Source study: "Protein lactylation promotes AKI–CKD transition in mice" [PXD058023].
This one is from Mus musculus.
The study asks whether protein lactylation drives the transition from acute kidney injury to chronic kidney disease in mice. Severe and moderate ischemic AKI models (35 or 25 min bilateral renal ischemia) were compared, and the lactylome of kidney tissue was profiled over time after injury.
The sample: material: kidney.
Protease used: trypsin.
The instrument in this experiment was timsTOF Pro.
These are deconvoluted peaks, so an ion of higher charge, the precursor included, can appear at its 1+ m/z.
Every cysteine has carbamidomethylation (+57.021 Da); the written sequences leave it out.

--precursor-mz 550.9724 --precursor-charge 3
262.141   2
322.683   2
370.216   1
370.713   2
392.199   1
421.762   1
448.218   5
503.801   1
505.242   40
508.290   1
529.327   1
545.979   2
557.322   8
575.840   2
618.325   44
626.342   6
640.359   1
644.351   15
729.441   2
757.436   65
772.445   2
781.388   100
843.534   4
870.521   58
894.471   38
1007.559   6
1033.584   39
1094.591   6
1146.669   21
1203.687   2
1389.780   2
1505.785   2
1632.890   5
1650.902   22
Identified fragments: 262.141 y2, 322.683 b6^2+, 370.216 b7-H2O^2+, 370.713 b7-NH3^2+, 448.218 y3, 505.242 y4, 508.290 b9-H2O^2+, 529.327 a5, 557.322 b5, 618.325 y5, 626.342 b6-H2O, 644.351 b6, 729.441 a7, 757.436 b7, 781.388 y6, 870.521 b8, 894.471 y7, 1007.559 y8, 1033.584 b9, 1094.591 y9, 1146.669 b10, 1203.687 b11, 1389.780 b12, 1650.902 precursor
Sequences that fit:
- RPFGVSLLYIGWDK (0.99)
Elemental formula: C80H119N19O19; Calculated monoisotopic mass: 1649.8930 Da; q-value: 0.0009; Protein: Proteasome subunit alpha type-4 (Psma4, Q9R1P0); Measured neutral mass: 1649.895 Da; Residues the ladder does not order: R1-V5, D13-K14